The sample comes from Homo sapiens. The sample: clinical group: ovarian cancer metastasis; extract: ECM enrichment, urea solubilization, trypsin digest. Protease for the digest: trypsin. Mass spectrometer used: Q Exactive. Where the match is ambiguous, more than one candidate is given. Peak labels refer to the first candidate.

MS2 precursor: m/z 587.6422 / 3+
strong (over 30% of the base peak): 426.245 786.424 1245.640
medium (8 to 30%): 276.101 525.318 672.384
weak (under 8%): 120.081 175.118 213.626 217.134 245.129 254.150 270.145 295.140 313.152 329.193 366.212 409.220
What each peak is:
m/z 426.245: y4
m/z 1245.640: y11
m/z 786.424: y7
m/z 525.318: y5
m/z 672.384: y6
m/z 329.193: y3
m/z 409.220: y4-17
m/z 217.134: internal PF-28
m/z 254.150: b3-18
m/z 120.081: imm(F)
m/z 245.129: internal PF
m/z 213.626: y4^2+
m/z 295.140: internal PSQ-18
m/z 175.118: y1
m/z 313.152: internal PSQ
Likeliest peptide: GTLPFPSQFNFVPPGR
Match confidence: fairly high
Modifications: none
Elemental formula: C84H121N21O21
Mass error: +0.1 ppm
Matched intensity: 96%
Cleavages seen: 7 of 15
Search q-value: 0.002
Source protein: Chymase (CMA1, P23946)
Location: 127-142
Neutral mass: 1759.905 Da
Cleavage: one end was not made by the enzyme
Residues the ladder does not order: G1-F5, P6-F9, P14-G15